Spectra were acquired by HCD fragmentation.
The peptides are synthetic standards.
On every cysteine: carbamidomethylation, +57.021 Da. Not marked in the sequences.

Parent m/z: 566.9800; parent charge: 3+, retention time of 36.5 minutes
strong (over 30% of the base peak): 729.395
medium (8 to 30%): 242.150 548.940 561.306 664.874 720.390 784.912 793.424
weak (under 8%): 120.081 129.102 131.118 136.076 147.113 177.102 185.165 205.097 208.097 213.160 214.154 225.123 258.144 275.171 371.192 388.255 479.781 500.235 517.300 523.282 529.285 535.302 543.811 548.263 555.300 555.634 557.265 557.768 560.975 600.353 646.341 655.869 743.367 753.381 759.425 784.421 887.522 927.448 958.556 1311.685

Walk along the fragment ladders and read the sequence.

The precursor at m/z 566.9800 with charge 3+ has a neutral mass of 1697.918 Da.

The y-ion series, read from the C-terminus, with a start of 19.018 (water plus a proton):
y1 147.113: +128.095 = K
y2 275.171: +128.058 = Q
y3 388.255: +113.084 = L/I
y4 517.300: +129.045 = E
y5 646.341: +129.041 = E
y6 759.425: +113.084 = L/I
y7 887.522: +128.097 = K
y8 958.556: +71.034 = A
Mass difference, last y ion to MH+: 740.37 = an open gap

b series | from N-terminus | start H+ (1.007):
b2 242.150: +241.143 = possibly L/I + Q (order not shown)
b3 371.192: +129.042 = E
b4 500.235: +129.043 = E
b ion 1311.685: +811.450 = an open gap
Difference between MH+ less water and the last b ion: 369.23 = an open gap

Across the two ladders, b 500.235 to the complement of y 958.556: 241.14 = possibly L/I + Q (order not shown)

The steps fix (241.143 Da)EE(241.14 Da)AKLEELQK, where a mass stands for residues that they leave open. L stands for leucine or isoleucine, which have the same mass.

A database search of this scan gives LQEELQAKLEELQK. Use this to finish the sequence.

241.143 = LQ (calculated 241.143)
241.14 = LQ (calculated 241.143)
Peptide mass: 1697.920 Da (calculated).

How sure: 99%
Interpreted peaks: 729.395: y12^2, 784.912: y13-17^2, 793.424: y13^2, 242.150: b2, 561.306: prec-17^3, 664.874: y11^2, 720.390: y12-18^2, 600.353: y10^2, 225.123: b2-17, 529.285: y13^3, 759.425: y6, 784.421: y13-18^2, 129.102: y1-18, 543.811: y9^2, 147.113: y1, 371.192: b3, 479.781: y8^2, 517.300: y4, 655.869: y11-18^2, 958.556: y8, 535.302: y9-17^2, 887.522: y7, 388.255: y3, 646.341: y5, 214.154: a2, 1311.685: b11, 275.171: y2, 560.975: prec-18^3, 258.144: y2-17, 500.235: b4